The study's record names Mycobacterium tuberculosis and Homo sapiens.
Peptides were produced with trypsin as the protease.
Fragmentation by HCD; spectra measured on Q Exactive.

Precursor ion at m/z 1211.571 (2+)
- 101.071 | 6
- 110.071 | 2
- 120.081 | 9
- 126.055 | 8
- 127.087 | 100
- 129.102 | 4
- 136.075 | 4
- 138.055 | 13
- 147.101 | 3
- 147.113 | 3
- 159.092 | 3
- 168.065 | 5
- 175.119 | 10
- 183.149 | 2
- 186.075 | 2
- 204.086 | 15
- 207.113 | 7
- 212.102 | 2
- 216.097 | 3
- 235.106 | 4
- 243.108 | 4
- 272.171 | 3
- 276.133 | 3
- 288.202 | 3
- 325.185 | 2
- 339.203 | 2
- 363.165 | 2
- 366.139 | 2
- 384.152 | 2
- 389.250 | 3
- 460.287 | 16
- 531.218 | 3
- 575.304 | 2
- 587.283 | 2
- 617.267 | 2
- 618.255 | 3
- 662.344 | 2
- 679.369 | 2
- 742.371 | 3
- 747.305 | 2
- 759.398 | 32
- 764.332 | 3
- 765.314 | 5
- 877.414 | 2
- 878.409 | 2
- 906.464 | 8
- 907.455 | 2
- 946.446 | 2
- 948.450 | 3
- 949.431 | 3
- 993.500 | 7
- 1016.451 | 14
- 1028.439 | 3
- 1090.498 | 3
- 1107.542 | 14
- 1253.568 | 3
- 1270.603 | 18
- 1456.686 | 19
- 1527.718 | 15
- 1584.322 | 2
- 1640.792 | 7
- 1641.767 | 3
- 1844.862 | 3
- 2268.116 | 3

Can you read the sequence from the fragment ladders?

Precursor: m/z 1211.571; charge: 2+; neutral mass: 2421.127 Da.

y ions in order from the C-terminus, measured from water plus a proton (19.018):
y1 175.119: +156.101 = R
y2 288.202: +113.083 = L/I
y3 389.250: +101.048 = T
y4 460.287: +71.037 = A
y6 662.344: +202.057 = possibly D + S (order not shown)
y7 759.398: +97.054 = P
y8 906.464: +147.066 = F
y9 993.500: +87.036 = S
y10 1107.542: +114.042 = N
y11 1270.603: +163.061 = Y
y12 1456.686: +186.083 = W
y13 1527.718: +71.032 = A
y14 1640.792: +113.074 = L/I
From the final y ion to the whole peptide (MH+): 781.34 = unidentified residues

We read the b series from the N-terminus, starting from a proton (1.007):
b2 235.106: +234.099 = possibly A + Y, or F + S, or H + P (order not shown)
b3 363.165: +128.059 = Q

The complement of y 1640.792 lies 419.18 from b 363.165: unidentified residues

These steps get as far as [234.099 Da]Q[419.18 Da]LAWYNSFP[202.057 Da]ATLR, leaving the gaps open. Mass does not tell L from I, so L stands for either.

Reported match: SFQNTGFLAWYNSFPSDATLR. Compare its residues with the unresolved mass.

234.099 Da is SF, whose residues add up to 234.100.
419.18 Da is NTGF, whose residues add up to 419.180.
202.057 Da is SD, whose residues add up to 202.059.
Calculated mass 2421.139 Da; observed 2421.127 Da.

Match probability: 0.99
Assignments: 759.398 [y7] | 1456.686 [y12] | 1270.603 [y11] | 460.287 [y4] | 1527.718 [y13] | 1107.542 [y10] | 175.119 [y1] | 120.081 [imm. F] | 906.464 [y8] | 207.113 [a2] | 1640.792 [y14] | 993.500 [y9] | 101.071 [imm. Q] | 765.314 [b7-NH3] | 136.075 [imm. Y] | 235.106 [b2] | 243.108 [int QN] | 216.097 [int NT] | 764.332 [b7-H2O] | 949.431 [b9-NH3] | 159.092 [imm. W] | 948.450 [b9-H2O] | 288.202 [y2] | 276.133 [int FQ] | 1253.568 [y11-NH3] | 742.371 [y7-NH3] | 618.255 [b6-NH3] | 389.250 [y3] | 363.165 [b3] | 878.409 [b8-NH3] | 617.267 [b6-H2O] | 877.414 [b8-H2O] | 662.344 [y6]